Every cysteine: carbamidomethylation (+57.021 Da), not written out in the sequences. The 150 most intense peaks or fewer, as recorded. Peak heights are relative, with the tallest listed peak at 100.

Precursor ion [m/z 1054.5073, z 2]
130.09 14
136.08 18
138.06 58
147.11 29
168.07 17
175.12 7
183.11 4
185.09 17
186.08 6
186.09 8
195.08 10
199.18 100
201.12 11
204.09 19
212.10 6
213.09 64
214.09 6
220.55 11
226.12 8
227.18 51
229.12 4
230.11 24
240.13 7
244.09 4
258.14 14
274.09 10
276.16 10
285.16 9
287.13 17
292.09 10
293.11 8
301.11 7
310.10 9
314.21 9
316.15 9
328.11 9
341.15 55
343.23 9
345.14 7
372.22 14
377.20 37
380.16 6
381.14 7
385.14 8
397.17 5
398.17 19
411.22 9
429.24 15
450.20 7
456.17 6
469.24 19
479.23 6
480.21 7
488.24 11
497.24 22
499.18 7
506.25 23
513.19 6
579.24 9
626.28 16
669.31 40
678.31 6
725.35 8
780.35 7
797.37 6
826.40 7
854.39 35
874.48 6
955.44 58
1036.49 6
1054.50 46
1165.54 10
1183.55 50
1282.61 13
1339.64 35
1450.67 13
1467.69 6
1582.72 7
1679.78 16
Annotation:
* 147.11 = y1
* 276.16 = y2
* 377.20 = y3
* 506.25 = y4
* 669.31 = y5
* 797.37 = y6
* 854.39 = y7
* 955.44 = y8
* 1183.55 = y10
* 1282.61 = y11
* 1339.64 = y12
* 1467.69 = y13
* 1582.72 = y14
* 1679.78 = y15
* 227.18 = b2
* 314.21 = b3
* 429.24 = b4
* 826.40 = b8
* 130.09 = y1-NH3
* 258.14 = y2-H2O
* 488.24 = y4-H2O
* 780.35 = y6-NH3
* 1165.54 = y10-H2O
* 1450.67 = y13-NH3
* 725.35 = y13-H2O 2+
* 411.22 = b4-H2O
* 1036.49 = b10-H2O
* 199.18 = a2
* 1054.50 = precursor 2+
* 183.11 = LS-H2O internal
* 185.09 = DP-CO internal
* 186.09 = QG internal
* 201.12 = LS internal
* 213.09 = DP internal
* 229.12 = VE internal
* 244.09 = DQ internal
* 285.16 = QGV internal
* 287.13 = TGQ internal
* 293.11 = YE internal
* 301.11 = DQG internal
* 316.15 = LSD internal
* 328.11 = DPD internal
* 341.15 = PDQ internal
* 398.17 = PDQG internal
* 450.20 = TGQY internal
* 456.17 = DPDQ internal
* 497.24 = PDQGV internal
* 626.28 = PDQGVE internal
* 136.08 = immonium Y
* 214.09 = DP internal 13C
Putative peptide: LLSDPDQGVEVTGQYETEK
Chance of being right: 99%
PTMs: none | Theoretical neutral mass: 2106.9957 Da | Error: +2.1 ppm | Protein: Inter-alpha-trypsin inhibitor heavy chain 4 (ITIH4, A0A3Q2H3F6) | Neutral mass: 2107.000 Da

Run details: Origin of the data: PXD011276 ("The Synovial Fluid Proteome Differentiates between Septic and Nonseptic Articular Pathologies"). Sample from Equus caballus. Proteins were cut into peptides with trypsin. Mass spectrometer: Q Exactive.